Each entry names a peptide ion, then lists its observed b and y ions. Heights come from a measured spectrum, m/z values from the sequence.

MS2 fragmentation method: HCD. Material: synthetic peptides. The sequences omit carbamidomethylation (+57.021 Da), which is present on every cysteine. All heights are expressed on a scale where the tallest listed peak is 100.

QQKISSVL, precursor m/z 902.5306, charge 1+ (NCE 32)
231.170(5) "y2"
257.124(65) "b2"
385.219(23) "b3"
405.234(3) "y4"
498.303(100) "b4"
518.318(3) "y5"
585.336(31) "b5"
646.413(77) "y6"
672.367(16) "b6"
771.436(39) "b7"
774.472(3) "y7"

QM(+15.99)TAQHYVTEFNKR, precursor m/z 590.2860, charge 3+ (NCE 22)
597.307(25) "y9^2+"
747.378(100) "y12^2+"
794.416(50) "y6"
893.484(25) "y7"

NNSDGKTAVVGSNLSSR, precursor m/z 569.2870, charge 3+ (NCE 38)
175.119(12) "y1"
229.093(15) "b2"
262.151(8) "y2"
316.125(2) "b3"
349.183(24) "y3"
431.152(2) "b4"
462.267(17) "y4"
488.174(1) "b5"
576.310(16) "y5"
663.342(21) "y6"
717.316(5) "b7"
720.363(100) "y7"
788.353(10) "b8"
819.432(46) "y8"
887.422(7) "b9"
918.500(12) "y9"
989.537(10) "y10"
1090.585(10) "y11"

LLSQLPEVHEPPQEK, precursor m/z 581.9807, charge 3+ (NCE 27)
147.113(2) "y1"
227.175(21) "b2"
276.155(1) "y2"
314.207(2) "b3"
432.714(2) "y7^2+"
442.266(2) "b4"
482.248(3) "y8^2+"
501.267(3) "y4"
555.350(1) "b5"
595.296(44) "y10^2+"
598.320(21) "y5"
651.838(25) "y11^2+"
715.867(5) "y12^2+"
727.362(4) "y6"
759.383(100) "y13^2+"
815.925(12) "y14^2+"
864.421(6) "y7"
963.489(1) "y8"
1189.585(15) "y10"
1302.669(2) "y11"

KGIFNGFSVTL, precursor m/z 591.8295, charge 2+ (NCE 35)
132.102(34) "y1"
186.124(1) "b2"
233.150(100) "y2"
299.208(6) "b3"
426.224(5) "b8^2+"
446.276(7) "b4"
526.282(9) "b10^2+"
560.319(4) "b5"
617.341(11) "b6"
764.409(18) "b7"
851.441(39) "b8"
950.509(39) "b9"
1051.557(8) "b10"

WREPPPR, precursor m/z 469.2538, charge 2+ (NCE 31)
175.119(19) "y1"
233.642(2) "y4^2+"
272.172(4) "y2"
285.145(12) "b4^2+"
333.672(11) "b5^2+"
343.188(15) "b2"
369.224(5) "y3"
376.214(5) "y6^2+"
382.198(2) "b6^2+"
466.277(100) "y4"
472.230(38) "b3"
569.283(16) "b4"
595.320(19) "y5"
666.336(3) "b5"
763.389(9) "b6"

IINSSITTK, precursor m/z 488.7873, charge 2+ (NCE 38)
147.113(52) "y1"
227.175(32) "b2"
248.160(38) "y2"
349.208(92) "y3"
462.292(20) "y4"
549.324(21) "y5"
636.356(37) "y6"
750.399(100) "y7"
863.483(23) "y8"